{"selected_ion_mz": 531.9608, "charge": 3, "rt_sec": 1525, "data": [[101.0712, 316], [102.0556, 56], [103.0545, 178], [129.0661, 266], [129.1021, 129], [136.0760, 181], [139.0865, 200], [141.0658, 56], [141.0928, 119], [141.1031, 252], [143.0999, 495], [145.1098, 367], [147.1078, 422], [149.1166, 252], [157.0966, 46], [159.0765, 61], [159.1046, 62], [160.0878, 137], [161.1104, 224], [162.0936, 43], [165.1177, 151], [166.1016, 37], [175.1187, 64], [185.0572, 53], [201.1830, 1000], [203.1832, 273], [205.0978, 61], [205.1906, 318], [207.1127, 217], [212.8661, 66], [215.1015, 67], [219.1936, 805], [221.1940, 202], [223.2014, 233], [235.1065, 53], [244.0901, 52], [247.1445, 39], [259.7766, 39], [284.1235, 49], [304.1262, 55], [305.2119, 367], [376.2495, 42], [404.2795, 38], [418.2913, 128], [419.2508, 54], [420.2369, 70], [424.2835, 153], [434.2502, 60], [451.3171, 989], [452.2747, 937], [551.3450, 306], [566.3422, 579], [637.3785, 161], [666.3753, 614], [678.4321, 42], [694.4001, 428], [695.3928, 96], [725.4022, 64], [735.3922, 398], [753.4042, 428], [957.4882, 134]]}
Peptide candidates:
1) (itraq8)-FVDSFGADK(itraq8) | secure, 99%
Mods: an iTRAQ 8-plex tag on the N-terminus and an iTRAQ 8-plex tag on K9 | Formula: C59[13C]14H112N16[15N]2O21 | Calculated mass: 1592.8660 Da | Error: -3.4 ppm | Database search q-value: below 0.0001 | Stretches of unproven order: none
Marked peaks:
- 451.3171: y1
- 452.2747: b1
- 666.3753: b3
- 566.3422: y2
- 753.4042: b4
- 694.4001: y4
- 735.3922: b4-H2O
- 305.2119: intact tag
- 551.3450: b2
- 637.3785: y3
- 424.2835: a1
- 957.4882: b6
- 244.0901: int. GAD

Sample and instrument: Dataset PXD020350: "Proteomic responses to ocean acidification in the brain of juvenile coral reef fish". Derived from Acanthochromis polyacanthus. Protease for the digest: trypsin. Spectra from Q Exactive HF.